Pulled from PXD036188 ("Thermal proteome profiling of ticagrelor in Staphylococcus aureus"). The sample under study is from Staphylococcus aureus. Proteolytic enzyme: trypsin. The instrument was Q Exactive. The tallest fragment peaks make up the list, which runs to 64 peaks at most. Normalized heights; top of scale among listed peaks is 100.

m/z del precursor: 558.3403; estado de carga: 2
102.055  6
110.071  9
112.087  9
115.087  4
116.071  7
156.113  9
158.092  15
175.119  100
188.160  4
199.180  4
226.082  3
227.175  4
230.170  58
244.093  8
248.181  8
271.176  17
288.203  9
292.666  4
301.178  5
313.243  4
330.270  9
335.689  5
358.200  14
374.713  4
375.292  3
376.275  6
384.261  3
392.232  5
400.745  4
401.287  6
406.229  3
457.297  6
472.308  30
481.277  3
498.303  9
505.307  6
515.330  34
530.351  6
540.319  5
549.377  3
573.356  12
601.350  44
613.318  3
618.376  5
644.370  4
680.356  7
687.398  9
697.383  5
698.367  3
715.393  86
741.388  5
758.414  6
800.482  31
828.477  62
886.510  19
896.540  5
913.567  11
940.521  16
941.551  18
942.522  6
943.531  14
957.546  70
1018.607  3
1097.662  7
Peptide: [TMT6plex]-KNENLLR
Confidence: 70%
Alternatives: K[TMT6plex]NENLLR, 25%
Protein: Acetate kinase (ackA, Q931P6)
Species: Staphylococcus aureus
Precursor neutral mass: 1114.666 Da
Peak assignments under the best match: 102.055 is imm E, 112.087 is imm R-NH3, 158.092 is y1-NH3, 175.119 is y1, 199.180 is int(LL-CO), 226.082 is int(NE-H2O), 227.175 is int(LL), 230.170 is intact tag, 244.093 is int(NE), 271.176 is y2-NH3, 288.203 is y2, 330.270 is a1, 358.200 is b4++, 384.261 is y3-NH3, 401.287 is y3, 406.229 is b5-NH3++, 472.308 is b2, 498.303 is y4-NH3, 515.330 is y4, 573.356 is a3, 601.350 is b3, 644.370 is y5, 687.398 is a4, 697.383 is b4-H2O, 698.367 is b4-NH3, 715.393 is b4, 741.388 is y6-NH3, 758.414 is y6, 800.482 is a5, 828.477 is b5